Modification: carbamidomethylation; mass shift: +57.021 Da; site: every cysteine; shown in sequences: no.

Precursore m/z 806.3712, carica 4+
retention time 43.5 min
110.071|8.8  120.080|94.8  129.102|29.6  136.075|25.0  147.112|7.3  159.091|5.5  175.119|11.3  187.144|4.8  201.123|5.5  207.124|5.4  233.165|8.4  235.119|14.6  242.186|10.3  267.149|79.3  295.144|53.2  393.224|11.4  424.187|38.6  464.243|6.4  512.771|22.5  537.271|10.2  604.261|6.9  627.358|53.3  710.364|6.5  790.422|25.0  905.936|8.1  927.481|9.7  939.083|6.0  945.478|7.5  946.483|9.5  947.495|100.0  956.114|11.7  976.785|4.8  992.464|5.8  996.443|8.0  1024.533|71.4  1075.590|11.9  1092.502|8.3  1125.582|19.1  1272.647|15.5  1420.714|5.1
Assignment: FFIM(+15.99)M(+15.99)SHINSGDGGNYFFTPHYPLNQR [strong, 90%]
Modifications: oxidation on M4 and oxidation on M5
Elemental formula: C147H204N38O41S2
Theoretical neutral mass: 3221.4488 Da
Observed mass: 3221.456 Da
Annotation: 110.071 Imm-H, 120.080 Imm-F, 136.075 Imm-Y, 175.119 y1, 207.124 internal PH-CO, 235.119 internal PH, 267.149 a2, 295.144 b2, 464.243 y7^2, 512.771 y8^2, 627.358 y5, 710.364 y11^2, 790.422 y6, 905.936 y15^2, 927.481 y7, 939.083 y24^3, 976.785 y25^3, 1024.533 y8, 1092.502 y19^2, 1125.582 y9, 1272.647 y10
Probably co-isolated: FFELKPAATVDAFR [z=2] - 393.224 y3, 424.187 b3, 537.271 b4, 947.495 y9, 1075.590 y10

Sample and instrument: In terms of species, the sample is from Prevotella intermedia ATCC 25611 = DSM 20706. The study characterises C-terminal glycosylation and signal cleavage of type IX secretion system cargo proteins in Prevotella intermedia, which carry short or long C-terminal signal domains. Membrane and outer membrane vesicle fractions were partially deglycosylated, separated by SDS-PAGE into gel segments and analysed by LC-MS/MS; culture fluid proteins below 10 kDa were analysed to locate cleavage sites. Enzymatic digestion was performed using trypsin. Instrument for these spectra: Orbitrap Fusion Lumos.